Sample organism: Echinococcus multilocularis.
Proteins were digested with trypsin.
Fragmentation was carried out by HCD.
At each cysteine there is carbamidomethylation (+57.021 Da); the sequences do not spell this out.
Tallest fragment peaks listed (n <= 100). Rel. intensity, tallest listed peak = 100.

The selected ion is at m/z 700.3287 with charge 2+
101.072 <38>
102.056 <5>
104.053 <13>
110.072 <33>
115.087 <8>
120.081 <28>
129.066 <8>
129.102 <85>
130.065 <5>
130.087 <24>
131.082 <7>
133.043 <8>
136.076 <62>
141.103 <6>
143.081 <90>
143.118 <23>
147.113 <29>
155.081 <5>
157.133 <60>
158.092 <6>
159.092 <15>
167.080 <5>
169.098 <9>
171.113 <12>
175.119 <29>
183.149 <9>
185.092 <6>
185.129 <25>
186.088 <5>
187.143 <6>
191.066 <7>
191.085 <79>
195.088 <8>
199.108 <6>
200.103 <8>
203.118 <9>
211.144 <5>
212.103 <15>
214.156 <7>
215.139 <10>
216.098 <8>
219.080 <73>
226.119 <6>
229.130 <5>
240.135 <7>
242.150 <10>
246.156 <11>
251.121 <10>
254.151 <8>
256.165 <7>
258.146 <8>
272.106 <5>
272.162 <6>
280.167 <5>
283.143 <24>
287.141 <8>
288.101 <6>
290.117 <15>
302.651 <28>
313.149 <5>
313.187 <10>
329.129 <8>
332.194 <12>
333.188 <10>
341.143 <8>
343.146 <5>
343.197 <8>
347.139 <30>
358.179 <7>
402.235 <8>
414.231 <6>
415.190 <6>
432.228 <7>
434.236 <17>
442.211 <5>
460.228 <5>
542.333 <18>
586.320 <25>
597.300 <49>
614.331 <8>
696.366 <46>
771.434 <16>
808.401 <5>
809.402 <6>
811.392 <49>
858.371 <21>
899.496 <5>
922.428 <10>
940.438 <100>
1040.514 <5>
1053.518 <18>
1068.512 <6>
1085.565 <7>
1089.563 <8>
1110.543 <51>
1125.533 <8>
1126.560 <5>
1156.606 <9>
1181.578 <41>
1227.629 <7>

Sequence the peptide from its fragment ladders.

The 2+ precursor ion, m/z 700.3287, has neutral mass 1398.643 Da.

The y ions, taken from the C-terminus, build up from water plus a proton (19.018):
y1 175.119: +156.101 = R
y2 246.156: +71.037 = A
y3 333.188: +87.032 = S
y4 434.236: +101.048 = T
y5 597.300: +163.064 = Y
y6 696.366: +99.066 = V
y7 811.392: +115.026 = D
y8 940.438: +129.046 = E
y9 1053.518: +113.080 = L/I
y10 1110.543: +57.025 = G
y11 1181.578: +71.035 = A
MH+ minus the last y ion: 218.07 = perhaps A + M(+15.99), or M + S (order unknown)

Stepping through the b ions from the N-terminus, beginning from a proton (1.007):
b2 219.080: +218.073 = perhaps A + M(+15.99), or M + S (order unknown)
b3 290.117: +71.037 = A
b4 347.139: +57.022 = G

These steps get as far as [218.073 Da]AGLEDVYTSAR, leaving the gaps open. L = Leu or Ile.

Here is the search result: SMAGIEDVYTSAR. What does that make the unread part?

The gap of 218.073 is SM, calculated 218.073.
Whole peptide: calculated 1398.645 Da, measured 1398.643.

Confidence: very strong
Assigned peaks: y1 (175.119) | y2 (246.156) | y3 (333.188) | y4 (434.236) | y5 (597.300) | y6 (696.366) | y7 (811.392) | y8 (940.438) | y9 (1053.518) | y10 (1110.543) | y11 (1181.578) | b2 (219.080) | b3 (290.117) | b4 (347.139) | y1-NH3 (158.092) | y2-NH3 (229.130) | y8-H2O (922.428) | b3-H2O (272.106) | b4-H2O (329.129) | b5-H2O (442.211) | a2 (191.085) | int AG-CO (101.072) | int AG (129.066) | int GI-CO (143.118) | int GI (171.113) | int AGI (242.150) | immonium E (102.056) | immonium M (104.053) | immonium Y (136.076)